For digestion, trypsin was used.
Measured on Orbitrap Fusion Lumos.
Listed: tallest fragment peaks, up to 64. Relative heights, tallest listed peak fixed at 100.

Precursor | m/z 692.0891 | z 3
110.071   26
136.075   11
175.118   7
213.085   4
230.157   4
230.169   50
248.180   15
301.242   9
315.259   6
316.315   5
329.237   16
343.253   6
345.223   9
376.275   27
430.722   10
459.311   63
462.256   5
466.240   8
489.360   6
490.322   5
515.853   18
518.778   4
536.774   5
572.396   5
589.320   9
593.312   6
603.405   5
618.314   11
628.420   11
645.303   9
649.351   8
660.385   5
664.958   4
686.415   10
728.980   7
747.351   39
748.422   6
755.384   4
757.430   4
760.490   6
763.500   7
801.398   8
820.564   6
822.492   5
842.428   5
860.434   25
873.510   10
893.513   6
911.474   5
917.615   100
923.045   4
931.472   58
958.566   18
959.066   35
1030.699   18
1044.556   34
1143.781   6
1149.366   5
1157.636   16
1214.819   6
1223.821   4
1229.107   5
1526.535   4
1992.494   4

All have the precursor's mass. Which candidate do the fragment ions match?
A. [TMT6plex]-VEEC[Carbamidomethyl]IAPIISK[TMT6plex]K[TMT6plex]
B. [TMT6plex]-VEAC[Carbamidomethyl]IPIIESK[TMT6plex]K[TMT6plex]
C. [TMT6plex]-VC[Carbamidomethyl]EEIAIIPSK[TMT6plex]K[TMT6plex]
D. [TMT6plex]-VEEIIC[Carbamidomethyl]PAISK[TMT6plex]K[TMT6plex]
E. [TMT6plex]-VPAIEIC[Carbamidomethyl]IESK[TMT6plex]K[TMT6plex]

Choice C ([TMT6plex]-VC[Carbamidomethyl]EEIAIIPSK[TMT6plex]K[TMT6plex]). Per candidate, the matched b and y ions number 10 for A, 4 for B, 18 for C, 4 for D and 4 for E.

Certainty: high, 99%
What each peak is:
917.615	y4
459.311	y4^2+
931.472	b6
230.169	whole tag
747.351	b4
1044.556	b7
376.275	y1
860.434	b5
1030.699	y5
515.853	y5^2+
1157.636	b8
329.237	b1
618.314	b3
873.510	y11^2+
686.415	prec-NH3^3+
301.242	a1
728.980	y9^2+
1214.819	y7
1143.781	y6
820.564	y3
842.428	b5-H2O
572.396	y6^2+